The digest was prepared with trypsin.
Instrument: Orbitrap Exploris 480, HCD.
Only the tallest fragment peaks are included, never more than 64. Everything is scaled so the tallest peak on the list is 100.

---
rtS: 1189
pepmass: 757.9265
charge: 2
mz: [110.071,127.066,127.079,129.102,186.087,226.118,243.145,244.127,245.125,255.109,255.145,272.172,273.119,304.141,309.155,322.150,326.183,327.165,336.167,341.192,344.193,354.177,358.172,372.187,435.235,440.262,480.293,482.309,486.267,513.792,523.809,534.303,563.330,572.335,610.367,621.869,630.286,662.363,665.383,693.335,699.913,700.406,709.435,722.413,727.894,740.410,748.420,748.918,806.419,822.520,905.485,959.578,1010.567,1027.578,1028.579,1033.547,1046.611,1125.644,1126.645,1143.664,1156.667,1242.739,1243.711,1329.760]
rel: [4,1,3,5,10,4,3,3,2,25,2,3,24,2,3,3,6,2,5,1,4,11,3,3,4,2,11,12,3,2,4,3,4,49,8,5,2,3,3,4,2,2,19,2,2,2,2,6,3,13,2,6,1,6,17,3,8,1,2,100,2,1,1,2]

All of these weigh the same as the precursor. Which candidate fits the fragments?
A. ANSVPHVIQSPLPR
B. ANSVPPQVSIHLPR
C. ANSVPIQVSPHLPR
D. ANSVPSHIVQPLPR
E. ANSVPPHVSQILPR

ANSVPSHIVQPLPR, labeled D. Totals of matched b and y ions: 15 for A, 13 for B, 13 for C, 23 for D and 13 for E.

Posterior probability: 0.99
Ion assignments: 1143.664 -> y10 | 572.335 -> y10²⁺ | 255.109 -> b3-H2O | 273.119 -> b3 | 709.435 -> y6 | 822.520 -> y7 | 482.309 -> y4 | 354.177 -> b4-H2O | 480.293 -> y8²⁺ | 186.087 -> b2 | 610.367 -> y5 | 1046.611 -> y9 | 748.918 -> prec-H2O²⁺ | 959.578 -> y8 | 621.869 -> y11²⁺ | 435.235 -> int(PSHI) | 226.118 -> int(QP) | 523.809 -> y9²⁺ | 344.193 -> a4 | 110.071 -> imm(H) | 563.330 -> y10-H2O²⁺ | 693.335 -> b7 | 322.150 -> int(PSH) | 665.383 -> y12²⁺ | 1033.547 -> b10 | 272.172 -> y2 | 806.419 -> b8 | 662.363 -> b13-NH3²⁺ | 534.303 -> int(PSHIV) | 372.187 -> b4 | 905.485 -> b9 | 1126.645 -> y10-NH3 | 255.145 -> y2-NH3 | 245.125 -> a3 | 1329.760 -> y12 | 304.141 -> int(PSH-H2O) | 722.413 -> y13²⁺ | 1125.644 -> y10-H2O | 1242.739 -> y11